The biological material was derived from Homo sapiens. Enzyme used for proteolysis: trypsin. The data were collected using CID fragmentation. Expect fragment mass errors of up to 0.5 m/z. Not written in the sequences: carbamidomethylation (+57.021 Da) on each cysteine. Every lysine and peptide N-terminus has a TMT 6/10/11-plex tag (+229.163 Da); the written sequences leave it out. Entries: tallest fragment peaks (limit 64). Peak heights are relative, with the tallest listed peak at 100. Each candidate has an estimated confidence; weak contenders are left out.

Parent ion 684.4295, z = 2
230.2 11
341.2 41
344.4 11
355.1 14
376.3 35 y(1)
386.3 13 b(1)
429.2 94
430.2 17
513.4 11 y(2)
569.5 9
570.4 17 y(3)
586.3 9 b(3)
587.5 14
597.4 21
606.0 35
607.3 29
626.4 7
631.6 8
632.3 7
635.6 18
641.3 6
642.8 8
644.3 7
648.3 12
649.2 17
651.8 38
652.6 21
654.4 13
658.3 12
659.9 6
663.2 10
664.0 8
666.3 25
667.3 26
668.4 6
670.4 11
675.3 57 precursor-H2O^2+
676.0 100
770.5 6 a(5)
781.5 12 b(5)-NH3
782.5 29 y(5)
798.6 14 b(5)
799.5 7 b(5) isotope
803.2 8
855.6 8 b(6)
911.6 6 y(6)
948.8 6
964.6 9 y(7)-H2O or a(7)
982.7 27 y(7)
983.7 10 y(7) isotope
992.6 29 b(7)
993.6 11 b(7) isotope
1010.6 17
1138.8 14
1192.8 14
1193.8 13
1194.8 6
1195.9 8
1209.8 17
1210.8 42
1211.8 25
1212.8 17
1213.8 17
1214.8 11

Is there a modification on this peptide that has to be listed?
None.

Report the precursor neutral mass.
M = (m/z − 1.00728) × 2 = 1366.844 Da.

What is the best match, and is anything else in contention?
RAEVLGHK
Confidence: firm